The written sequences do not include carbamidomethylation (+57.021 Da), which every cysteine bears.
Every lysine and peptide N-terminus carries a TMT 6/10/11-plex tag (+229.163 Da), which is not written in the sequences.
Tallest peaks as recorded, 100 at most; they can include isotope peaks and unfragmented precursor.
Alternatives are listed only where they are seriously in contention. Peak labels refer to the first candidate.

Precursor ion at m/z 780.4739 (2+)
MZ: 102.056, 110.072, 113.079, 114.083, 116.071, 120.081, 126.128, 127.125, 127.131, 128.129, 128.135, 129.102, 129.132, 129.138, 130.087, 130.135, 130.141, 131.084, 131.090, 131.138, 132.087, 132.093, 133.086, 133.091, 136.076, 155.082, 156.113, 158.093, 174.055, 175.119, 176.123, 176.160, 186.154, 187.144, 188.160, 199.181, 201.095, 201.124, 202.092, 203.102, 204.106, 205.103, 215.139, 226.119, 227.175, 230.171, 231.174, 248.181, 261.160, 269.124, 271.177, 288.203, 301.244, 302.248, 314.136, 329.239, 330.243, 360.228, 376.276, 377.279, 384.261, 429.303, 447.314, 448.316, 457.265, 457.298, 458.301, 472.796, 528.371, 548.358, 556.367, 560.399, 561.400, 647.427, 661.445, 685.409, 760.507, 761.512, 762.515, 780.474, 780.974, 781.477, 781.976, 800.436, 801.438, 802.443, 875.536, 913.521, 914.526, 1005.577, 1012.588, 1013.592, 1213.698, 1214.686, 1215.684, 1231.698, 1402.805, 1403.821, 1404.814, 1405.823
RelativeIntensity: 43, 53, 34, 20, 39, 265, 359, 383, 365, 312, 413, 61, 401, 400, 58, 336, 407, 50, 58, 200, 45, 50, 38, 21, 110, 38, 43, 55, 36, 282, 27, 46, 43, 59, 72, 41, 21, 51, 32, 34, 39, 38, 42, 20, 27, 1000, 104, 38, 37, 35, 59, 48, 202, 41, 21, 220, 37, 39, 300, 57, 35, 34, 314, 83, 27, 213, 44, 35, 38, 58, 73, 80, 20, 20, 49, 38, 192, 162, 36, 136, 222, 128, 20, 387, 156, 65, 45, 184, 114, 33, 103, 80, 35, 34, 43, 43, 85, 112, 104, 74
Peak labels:
175.12: y1
288.20: y2
548.36: y4
647.43: y5
760.51: y6
875.54: y7
1231.70: y10
329.24: b1
457.30: b2
556.37: b3
685.41: b4
800.44: b5
913.52: b6
1012.59: b7
158.09: y1-NH3
271.18: y2-NH3
384.26: y3-NH3
1213.70: y10-H2O
1214.69: y10-NH3
301.24: a1
429.30: a2
528.37: a3
780.47: precursor(2+)
199.18: LI-CO internal
227.18: LI internal
261.16: FL internal
360.23: IVF internal
102.06: immonium E
120.08: immonium F
230.17: cleaved tag
126.13: reporter ion
127.13: reporter ion
127.13: reporter ion
128.13: reporter ion
128.14: reporter ion
129.13: reporter ion
129.14: reporter ion
130.14: reporter ion
130.14: reporter ion
131.14: reporter ion
176.12: y1 M+1
231.17: cleaved tag M+1
302.25: a1 M+1
330.24: b1 M+1
458.30: b2 M+1
761.51: y6 M+1
762.52: y6 M+2
780.97: precursor(2+) M+1
781.48: precursor(2+) M+2
781.98: precursor(2+) M+3
801.44: b5 M+1
802.44: b5 M+2
914.53: b6 M+1
1013.59: b7 M+1
1215.68: y10-NH3 M+1
Rank 1: VQVEDIVFLIR [very strong]
Formula: C70[13C]4H123N16[15N]O19
Calculated monoisotopic mass: 1558.9286 Da
Backbone bonds with an ion: 9 of 10
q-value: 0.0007
Protein match: Transcription initiation factor TFIID subunit 13 (Taf13, P61216)
Position in protein: 81-91
Species: Mus musculus
Observed mass: 1558.933 Da
Stretches of unproven order: F8-L9

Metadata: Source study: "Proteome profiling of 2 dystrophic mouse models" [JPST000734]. Derived from Mus musculus. Experimental condition: strain: C57BL/6 background; material: tibialis anterior muscle; health: mixed: healthy and Duchenne muscular dystrophy models; multiplexed genotypes: wild type, mdx, mdx52 (3 mice each); fraction: IEF fraction 40. Peptides were generated by digestion with trypsin. Fragmentation was carried out by HCD, with Q Exactive as the instrument.